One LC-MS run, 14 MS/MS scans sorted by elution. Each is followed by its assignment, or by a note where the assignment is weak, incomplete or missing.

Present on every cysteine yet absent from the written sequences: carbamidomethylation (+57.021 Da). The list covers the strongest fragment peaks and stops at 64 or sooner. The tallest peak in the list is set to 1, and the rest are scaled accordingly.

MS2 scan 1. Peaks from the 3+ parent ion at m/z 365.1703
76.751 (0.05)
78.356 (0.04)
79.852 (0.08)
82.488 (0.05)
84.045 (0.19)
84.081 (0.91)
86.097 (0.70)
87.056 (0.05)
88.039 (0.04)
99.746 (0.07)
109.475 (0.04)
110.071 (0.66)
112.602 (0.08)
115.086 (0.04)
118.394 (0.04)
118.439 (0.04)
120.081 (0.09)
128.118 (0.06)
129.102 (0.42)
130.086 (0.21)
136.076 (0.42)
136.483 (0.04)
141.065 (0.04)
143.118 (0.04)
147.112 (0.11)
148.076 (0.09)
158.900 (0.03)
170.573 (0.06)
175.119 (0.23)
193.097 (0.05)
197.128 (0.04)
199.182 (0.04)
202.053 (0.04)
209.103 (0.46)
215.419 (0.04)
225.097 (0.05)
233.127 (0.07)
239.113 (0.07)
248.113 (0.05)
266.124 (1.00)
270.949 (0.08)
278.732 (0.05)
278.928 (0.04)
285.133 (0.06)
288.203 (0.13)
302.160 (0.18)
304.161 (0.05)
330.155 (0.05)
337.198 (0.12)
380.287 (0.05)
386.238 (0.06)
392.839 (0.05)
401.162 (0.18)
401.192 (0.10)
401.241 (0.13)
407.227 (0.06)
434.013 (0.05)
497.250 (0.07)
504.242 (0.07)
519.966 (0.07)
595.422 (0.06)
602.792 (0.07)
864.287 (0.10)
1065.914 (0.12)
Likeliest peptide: no peptide assigned

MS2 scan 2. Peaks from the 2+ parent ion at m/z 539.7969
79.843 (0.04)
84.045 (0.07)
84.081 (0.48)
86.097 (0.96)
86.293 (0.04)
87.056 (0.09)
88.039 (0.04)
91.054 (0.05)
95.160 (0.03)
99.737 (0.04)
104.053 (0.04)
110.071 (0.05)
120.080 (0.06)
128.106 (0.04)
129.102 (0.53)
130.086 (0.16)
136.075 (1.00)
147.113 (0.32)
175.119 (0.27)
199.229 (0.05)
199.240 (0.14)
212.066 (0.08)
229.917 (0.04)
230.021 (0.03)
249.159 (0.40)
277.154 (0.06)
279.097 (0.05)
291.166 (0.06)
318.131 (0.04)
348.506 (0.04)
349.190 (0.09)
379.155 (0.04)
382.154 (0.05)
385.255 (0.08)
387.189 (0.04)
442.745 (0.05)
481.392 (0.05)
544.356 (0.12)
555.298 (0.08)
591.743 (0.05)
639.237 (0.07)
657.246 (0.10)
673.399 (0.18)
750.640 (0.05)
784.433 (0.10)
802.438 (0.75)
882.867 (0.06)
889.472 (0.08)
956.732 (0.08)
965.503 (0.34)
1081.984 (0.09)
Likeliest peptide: IYEEQLKR, probable
PTMs: none
Monoisotopic mass: 1077.5819 Da
Organism: Schistosoma mansoni
Peak identities: 84.05 [imm E-H2O] | 84.08 [imm K-NH3] | 86.10 [imm L/I] | 136.08 [imm Y] | 175.12 [y1] | 249.16 [a2] | 277.15 [b2] | 544.36 [y4] | 673.40 [y5] | 784.43 [y6-H2O] | 802.44 [y6] | 965.50 [y7]

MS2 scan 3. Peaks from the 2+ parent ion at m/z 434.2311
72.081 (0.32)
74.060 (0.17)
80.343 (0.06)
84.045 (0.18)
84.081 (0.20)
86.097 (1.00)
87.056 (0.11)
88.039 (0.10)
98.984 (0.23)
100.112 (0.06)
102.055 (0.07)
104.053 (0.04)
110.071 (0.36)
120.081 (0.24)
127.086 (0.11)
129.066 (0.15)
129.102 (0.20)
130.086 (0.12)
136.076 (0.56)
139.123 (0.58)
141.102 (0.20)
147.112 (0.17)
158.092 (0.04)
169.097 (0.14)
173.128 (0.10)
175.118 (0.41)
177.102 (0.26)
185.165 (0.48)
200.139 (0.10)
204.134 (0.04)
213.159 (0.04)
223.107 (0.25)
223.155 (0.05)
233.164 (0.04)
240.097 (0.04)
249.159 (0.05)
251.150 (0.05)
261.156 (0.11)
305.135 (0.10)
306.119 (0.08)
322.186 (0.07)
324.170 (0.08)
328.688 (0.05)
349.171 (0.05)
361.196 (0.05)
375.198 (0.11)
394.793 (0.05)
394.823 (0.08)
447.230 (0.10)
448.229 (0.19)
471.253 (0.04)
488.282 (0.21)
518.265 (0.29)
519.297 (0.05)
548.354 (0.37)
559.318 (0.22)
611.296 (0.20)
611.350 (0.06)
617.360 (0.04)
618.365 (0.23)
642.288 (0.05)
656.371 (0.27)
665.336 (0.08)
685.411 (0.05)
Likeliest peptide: no confident match

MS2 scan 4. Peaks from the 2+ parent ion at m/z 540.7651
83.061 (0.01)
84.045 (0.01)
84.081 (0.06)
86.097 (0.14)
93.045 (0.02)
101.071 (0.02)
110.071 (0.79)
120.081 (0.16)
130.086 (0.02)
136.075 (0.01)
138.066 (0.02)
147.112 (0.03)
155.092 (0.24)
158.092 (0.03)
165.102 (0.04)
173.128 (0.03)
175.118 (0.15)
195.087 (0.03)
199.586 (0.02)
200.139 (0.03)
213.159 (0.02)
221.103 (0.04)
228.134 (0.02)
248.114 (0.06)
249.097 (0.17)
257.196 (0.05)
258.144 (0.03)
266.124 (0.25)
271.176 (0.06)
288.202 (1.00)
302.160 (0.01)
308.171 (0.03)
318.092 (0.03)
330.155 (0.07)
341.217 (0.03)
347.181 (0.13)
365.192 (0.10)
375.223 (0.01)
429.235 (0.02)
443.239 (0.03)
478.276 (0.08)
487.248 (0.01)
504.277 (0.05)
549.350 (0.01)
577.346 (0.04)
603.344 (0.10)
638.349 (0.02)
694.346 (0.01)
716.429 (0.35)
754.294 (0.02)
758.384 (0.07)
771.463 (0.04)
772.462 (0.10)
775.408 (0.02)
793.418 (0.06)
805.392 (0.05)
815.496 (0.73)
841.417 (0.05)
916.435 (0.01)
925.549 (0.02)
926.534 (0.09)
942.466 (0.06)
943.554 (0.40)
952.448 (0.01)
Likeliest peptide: FQSDDIVEK, unlikely
Peak identities: 84.05 [imm E-H2O] | 84.08 [imm K-NH3] | 86.10 [imm L/I] | 101.07 [imm Q] | 120.08 [imm F] | 130.09 [y1-NH3] | 147.11 [y1] | 258.14 [y2-H2O] | 375.22 [y3] | 603.34 [y5] | 805.39 [y7] | 916.44 [y8-NH3]
Likely co-fragmented peptide: HQVLVTDIR [z=2] - 175.12 [y1] | 266.12 [b2] | 288.20 [y2] | 365.19 [b3] | 478.28 [b4] | 504.28 [y4] | 577.35 [b5] | 716.43 [y6] | 793.42 [b7] | 815.50 [y7] | 943.55 [y8]

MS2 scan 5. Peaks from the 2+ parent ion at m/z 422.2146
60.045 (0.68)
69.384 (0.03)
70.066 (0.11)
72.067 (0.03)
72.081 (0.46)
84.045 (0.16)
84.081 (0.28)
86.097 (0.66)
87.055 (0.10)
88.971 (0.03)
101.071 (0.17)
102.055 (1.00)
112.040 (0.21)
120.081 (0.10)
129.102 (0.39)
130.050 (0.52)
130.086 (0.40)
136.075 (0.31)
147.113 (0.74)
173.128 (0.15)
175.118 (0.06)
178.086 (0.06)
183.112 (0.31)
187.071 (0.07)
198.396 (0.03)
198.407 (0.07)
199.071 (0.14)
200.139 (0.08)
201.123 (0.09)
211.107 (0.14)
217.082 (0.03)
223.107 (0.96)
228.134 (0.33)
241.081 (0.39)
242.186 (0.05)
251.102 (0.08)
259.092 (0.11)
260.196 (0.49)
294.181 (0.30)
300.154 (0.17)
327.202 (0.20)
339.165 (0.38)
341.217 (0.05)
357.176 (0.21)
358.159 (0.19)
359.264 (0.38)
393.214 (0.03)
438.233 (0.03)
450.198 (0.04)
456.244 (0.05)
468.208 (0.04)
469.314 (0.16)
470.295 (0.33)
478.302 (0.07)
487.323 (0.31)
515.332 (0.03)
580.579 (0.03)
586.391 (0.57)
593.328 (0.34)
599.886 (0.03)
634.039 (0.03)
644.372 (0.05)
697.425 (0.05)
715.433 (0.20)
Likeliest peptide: SYDALFK, possible
Peak identities: 60.05 [a1] | 84.08 [imm K-NH3] | 86.10 [imm L/I] | 120.08 [imm F] | 129.10 [y1-H2O] | 130.09 [y1-NH3] | 136.08 [imm Y] | 147.11 [y1] | 223.11 [a2] | 251.10 [b2] | 294.18 [y2] | 300.15 [int DAL] | 478.30 [y4] | 593.33 [y5]

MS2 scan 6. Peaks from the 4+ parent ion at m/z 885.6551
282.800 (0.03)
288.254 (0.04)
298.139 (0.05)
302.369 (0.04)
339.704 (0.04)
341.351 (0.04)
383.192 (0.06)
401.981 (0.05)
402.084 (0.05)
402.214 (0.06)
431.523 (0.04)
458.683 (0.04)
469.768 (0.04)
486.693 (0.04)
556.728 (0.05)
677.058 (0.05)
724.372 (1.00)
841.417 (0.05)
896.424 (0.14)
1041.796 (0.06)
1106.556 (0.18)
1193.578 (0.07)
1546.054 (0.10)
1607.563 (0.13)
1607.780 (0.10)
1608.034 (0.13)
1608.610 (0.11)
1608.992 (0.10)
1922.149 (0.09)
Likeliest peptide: unidentified

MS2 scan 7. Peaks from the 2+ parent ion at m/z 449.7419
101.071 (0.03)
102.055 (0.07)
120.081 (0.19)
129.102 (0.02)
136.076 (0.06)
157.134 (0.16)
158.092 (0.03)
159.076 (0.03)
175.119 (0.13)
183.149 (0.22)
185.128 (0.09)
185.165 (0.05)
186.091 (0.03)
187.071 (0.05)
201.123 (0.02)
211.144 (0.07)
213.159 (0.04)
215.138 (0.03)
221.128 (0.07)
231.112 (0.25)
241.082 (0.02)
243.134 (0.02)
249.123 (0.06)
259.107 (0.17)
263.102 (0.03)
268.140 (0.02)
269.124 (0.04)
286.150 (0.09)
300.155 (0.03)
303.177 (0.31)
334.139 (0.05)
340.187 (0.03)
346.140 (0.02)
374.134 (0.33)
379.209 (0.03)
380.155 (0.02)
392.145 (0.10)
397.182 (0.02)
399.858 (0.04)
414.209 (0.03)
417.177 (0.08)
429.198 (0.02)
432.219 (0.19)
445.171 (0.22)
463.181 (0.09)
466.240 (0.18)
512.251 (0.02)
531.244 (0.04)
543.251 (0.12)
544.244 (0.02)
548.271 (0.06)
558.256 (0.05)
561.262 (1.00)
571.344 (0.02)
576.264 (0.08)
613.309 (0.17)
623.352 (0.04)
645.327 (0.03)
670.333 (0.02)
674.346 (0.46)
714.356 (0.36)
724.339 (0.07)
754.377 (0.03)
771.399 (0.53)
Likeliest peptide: none found
Seems to contain ions of: EFDALPIEEQR [z=3] - 175.12 [y1] | 303.18 [y2] | 392.15 [b3] | 432.22 [y3] | 463.18 [b4] | 561.26 [y4] | 576.26 [b5] | 674.35 [y5] | 771.40 [y6]

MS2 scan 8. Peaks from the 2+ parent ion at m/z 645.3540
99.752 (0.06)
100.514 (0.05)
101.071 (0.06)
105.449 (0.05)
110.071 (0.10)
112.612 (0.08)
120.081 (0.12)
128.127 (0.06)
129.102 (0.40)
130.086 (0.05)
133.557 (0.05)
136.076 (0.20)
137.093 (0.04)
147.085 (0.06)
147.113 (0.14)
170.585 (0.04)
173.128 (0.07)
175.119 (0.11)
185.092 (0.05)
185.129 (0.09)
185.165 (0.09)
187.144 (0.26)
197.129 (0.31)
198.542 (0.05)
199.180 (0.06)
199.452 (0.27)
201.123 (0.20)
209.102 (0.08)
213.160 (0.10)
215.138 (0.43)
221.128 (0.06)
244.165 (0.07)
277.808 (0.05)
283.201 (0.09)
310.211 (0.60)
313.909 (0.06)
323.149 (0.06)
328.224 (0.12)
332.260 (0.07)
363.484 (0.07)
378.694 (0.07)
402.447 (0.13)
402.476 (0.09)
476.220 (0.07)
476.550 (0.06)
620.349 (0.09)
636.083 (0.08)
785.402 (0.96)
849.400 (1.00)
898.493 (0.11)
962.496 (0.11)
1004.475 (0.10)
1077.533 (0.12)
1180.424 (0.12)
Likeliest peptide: ITILPSIEEM(ox)K, likely
Peak identities: 129.10 [y1-H2O] | 130.09 [y1-NH3] | 147.11 [y1] | 187.14 [a2] | 197.13 [b2-H2O] | 215.14 [b2] | 310.21 [b3-H2O] | 328.22 [b3] | 785.40 [y7-CH4SO] | 849.40 [y7] | 962.50 [y8]

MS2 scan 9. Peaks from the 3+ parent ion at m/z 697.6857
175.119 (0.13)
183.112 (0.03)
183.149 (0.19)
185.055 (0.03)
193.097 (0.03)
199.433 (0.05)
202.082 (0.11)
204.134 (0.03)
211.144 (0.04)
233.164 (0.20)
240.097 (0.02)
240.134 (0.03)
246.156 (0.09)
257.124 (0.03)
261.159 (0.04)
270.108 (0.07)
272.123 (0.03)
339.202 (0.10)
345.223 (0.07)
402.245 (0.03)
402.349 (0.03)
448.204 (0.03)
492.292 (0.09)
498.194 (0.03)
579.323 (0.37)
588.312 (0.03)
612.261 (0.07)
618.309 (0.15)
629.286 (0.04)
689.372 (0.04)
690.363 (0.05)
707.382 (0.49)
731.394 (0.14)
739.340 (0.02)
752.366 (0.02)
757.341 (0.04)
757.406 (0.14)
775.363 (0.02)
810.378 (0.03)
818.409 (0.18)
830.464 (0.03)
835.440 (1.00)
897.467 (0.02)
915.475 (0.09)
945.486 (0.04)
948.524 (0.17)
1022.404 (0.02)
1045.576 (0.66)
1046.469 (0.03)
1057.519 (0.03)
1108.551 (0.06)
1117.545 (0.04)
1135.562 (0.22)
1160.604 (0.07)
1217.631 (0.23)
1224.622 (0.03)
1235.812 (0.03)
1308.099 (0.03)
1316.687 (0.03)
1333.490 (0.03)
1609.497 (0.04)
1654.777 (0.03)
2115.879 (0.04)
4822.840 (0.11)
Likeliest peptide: no reliable match

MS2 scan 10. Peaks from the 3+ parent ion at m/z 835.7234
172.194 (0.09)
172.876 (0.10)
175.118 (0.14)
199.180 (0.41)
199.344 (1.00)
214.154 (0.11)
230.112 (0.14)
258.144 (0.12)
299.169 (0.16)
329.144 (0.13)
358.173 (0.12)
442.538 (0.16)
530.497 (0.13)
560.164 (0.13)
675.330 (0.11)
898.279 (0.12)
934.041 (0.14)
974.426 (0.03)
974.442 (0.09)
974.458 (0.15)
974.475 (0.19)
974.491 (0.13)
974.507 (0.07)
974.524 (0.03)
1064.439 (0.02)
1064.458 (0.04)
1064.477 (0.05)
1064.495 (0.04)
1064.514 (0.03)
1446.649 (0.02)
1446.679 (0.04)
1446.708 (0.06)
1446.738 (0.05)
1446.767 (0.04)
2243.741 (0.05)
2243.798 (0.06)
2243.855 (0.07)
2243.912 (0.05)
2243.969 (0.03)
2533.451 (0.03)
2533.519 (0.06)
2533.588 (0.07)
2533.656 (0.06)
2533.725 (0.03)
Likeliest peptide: none found

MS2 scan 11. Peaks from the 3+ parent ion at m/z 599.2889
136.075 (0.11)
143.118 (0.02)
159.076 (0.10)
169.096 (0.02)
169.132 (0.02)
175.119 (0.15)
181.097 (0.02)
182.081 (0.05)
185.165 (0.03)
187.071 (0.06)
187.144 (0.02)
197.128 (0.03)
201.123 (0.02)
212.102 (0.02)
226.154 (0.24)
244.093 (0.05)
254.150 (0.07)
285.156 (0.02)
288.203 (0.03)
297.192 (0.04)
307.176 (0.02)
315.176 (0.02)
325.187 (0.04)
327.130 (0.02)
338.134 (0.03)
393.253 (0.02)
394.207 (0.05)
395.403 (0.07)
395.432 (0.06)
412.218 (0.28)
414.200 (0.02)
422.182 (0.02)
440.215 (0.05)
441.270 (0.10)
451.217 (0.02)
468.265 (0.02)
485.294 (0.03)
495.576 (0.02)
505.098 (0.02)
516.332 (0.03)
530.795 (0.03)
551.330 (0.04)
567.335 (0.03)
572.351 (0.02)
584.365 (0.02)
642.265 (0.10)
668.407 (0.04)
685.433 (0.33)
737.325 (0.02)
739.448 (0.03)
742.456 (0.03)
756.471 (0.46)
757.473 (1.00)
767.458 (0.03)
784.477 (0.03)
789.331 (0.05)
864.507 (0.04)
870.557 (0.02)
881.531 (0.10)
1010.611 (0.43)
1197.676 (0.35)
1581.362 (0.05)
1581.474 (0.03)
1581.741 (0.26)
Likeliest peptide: unidentified

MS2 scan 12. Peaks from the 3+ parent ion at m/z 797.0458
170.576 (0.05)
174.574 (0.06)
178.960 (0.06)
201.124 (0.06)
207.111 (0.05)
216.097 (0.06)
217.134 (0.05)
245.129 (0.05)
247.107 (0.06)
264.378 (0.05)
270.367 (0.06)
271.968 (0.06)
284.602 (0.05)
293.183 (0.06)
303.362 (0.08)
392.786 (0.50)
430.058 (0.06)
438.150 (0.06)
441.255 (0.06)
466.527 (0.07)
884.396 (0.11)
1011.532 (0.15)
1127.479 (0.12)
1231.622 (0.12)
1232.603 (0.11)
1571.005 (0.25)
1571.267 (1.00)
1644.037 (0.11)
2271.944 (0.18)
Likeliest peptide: no peptide assigned

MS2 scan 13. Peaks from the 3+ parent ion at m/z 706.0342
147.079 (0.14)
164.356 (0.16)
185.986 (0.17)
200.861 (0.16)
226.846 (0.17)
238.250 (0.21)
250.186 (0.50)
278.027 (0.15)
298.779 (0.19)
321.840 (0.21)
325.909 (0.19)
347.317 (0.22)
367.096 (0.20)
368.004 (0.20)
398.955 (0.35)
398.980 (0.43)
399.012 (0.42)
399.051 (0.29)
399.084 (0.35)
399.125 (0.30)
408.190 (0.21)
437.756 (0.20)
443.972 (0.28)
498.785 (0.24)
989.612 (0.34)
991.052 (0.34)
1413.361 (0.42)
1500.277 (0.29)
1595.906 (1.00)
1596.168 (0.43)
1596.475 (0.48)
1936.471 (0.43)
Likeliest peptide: unassigned

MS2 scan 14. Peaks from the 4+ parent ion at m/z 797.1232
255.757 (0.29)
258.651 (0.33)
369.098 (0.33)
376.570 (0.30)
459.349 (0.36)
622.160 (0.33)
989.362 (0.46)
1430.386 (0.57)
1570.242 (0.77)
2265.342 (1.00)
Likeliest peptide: no reliable match

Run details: Sample origin: Schistosoma mansoni. Conditions of this sample: material: esophageal fragment of adult worm; time: adult, 45 days after mouse infection. Enzymatic digestion was performed using trypsin. Measured on Q Exactive HF.